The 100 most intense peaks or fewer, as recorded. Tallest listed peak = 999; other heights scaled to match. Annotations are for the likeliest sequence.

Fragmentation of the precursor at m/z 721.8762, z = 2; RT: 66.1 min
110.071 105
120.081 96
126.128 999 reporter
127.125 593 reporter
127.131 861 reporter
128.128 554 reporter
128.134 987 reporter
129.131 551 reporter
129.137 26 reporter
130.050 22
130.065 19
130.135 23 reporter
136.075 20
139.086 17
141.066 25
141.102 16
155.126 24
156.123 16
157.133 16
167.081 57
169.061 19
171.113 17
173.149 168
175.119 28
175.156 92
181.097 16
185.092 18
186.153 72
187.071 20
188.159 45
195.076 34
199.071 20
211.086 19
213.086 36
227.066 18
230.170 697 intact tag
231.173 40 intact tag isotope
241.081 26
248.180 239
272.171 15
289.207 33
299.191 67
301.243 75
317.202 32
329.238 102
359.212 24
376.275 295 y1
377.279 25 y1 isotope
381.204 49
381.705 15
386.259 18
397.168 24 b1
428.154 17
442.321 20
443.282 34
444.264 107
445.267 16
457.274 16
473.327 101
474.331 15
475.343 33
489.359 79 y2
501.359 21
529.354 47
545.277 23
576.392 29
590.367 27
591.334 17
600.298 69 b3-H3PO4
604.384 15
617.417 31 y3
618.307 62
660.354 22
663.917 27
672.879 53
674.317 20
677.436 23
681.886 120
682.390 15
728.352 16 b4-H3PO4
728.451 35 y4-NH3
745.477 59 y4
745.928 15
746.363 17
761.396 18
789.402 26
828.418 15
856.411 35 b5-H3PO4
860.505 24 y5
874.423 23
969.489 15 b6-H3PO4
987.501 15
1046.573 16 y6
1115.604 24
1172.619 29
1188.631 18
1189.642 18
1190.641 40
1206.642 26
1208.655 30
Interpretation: (tmt)-S(ph)WDQQIK(tmt)
Reliability: 0.99
Modified residues: a TMT 6/10/11-plex tag on the N-terminus, phosphorylation on S1 and a TMT 6/10/11-plex tag on K7 | Elemental formula: C56[13C]8H102N13[15N]2O20P | Theoretical neutral mass: 1441.7372 Da | Error: +0.4 ppm | Share of listed intensity explained: 67% | Bond coverage: 6 of 6 | Organism: Homo sapiens | Measured neutral mass: 1441.738 Da | Residues whose order the peaks leave open: none

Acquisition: Sample organism: Homo sapiens. enzyme=trypsin. Mass spectrometer: Q Exactive.